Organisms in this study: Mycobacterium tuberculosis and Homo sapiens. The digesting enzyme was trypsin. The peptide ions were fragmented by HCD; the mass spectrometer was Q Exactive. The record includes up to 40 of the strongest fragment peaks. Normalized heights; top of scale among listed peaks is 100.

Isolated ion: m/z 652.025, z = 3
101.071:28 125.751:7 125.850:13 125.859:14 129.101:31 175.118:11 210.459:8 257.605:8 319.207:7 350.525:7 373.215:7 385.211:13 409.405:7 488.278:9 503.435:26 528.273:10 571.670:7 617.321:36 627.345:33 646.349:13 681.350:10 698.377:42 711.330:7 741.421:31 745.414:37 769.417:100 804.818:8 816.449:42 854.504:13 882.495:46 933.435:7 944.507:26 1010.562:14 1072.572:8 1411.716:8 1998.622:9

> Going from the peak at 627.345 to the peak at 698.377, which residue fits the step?
Gap of 71.032 observed, consistent with residue mass 71.037 for alanine (A).

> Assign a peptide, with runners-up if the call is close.
RVELEAALQQAKEELAR (0.99)

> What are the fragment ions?
immonium Q at 101.071, y1 at 175.118, y6^2+ at 373.215, b7^2+ at 385.211, y4 at 488.278, y9-NH3^2+ at 528.273, y5 at 617.321, b5 at 627.345, parent-NH3^3+ at 646.349, b6-NH3 at 681.350, b6 at 698.377, a7 at 741.421, y6 at 745.414, b7 at 769.417, y7 at 816.449, a8 at 854.504, b8 at 882.495, y8 at 944.507, b9 at 1010.562, y9 at 1072.572

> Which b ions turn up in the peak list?
b5, b6, b7, b8 and b9.

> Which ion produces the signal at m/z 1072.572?
The signal at m/z 1072.572 is annotated y9: the last 9 residues (QQAKEELAR), charge 1+.

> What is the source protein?
Keratin, type II cytoskeletal 4 (KRT4, P19013, Homo sapiens), residues 401 to 417.

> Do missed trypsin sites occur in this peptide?
The enzyme failed to cut after R1 and K12, giving a count of 2.